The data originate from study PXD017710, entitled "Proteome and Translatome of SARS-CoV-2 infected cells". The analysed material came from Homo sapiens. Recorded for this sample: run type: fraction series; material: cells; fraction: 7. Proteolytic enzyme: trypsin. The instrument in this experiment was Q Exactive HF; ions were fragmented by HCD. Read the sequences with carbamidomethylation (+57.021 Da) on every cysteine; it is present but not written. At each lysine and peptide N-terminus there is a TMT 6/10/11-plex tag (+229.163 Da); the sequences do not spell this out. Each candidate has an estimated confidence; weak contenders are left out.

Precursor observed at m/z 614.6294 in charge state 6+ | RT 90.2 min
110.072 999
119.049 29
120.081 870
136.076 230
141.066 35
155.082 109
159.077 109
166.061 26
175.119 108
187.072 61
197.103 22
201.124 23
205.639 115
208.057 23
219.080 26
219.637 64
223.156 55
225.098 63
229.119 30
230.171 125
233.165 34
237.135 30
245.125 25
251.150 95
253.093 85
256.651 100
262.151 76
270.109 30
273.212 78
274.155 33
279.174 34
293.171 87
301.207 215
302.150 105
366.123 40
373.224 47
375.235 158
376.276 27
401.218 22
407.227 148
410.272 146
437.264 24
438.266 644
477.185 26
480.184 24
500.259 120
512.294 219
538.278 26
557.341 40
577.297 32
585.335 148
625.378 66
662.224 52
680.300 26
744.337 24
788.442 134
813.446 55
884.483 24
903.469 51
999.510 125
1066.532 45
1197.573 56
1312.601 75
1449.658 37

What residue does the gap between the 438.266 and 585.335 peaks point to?
Spacing 147.069 -> phenylalanine (F), residue mass 147.068.

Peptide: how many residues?
Residues: 30.

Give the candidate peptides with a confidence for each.
* AHFLDADPGFVHSDGTISHHDMYDYLHLSR (confident, 99%)

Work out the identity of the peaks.
- H immonium, 110.072
- F immonium, 120.081
- Y immonium, 136.076
- internal GT-H2O, 141.066
- internal PG, 155.082
- internal GT, 159.077
- y1, 175.119
- internal DA, 187.072
- internal HS-CO, 197.103
- internal IS, 201.124
- b2++, 219.637
- internal LH-CO, 223.156
- internal HS, 225.098
- internal LD, 229.119
- cleaved tag, 230.171
- internal VH, 237.135
- y2-NH3, 245.125
- internal LH, 251.150
- internal HD, 253.093
- y4++, 256.651
- y2, 262.151
- internal DPG, 270.109
- a1, 273.212
- b3++, 293.171
- b1, 301.207
- internal PGF, 302.150
- y3, 375.235
- internal PGFV, 401.218
- b5++, 407.227
- a2, 410.272
- b2, 438.266
- internal SHHD, 477.185
- b7++, 500.259
- y4, 512.294
- internal PGFVH, 538.278
- a3, 557.341
- b9++, 577.297
- b3, 585.335
- y5, 625.378
- y6, 788.442
- b5, 813.446
- b6, 884.483
- y7, 903.469
- b7, 999.510
- y8, 1066.532
- y9, 1197.573
- y10, 1312.601
- y11, 1449.658

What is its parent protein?
Platelet-activating factor acetylhydrolase IB subunit alpha1 (PAFAH1B3, Q15102), residues 169 to 198.

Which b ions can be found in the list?
b1, b2, b3, b5, b6, b7 and b9.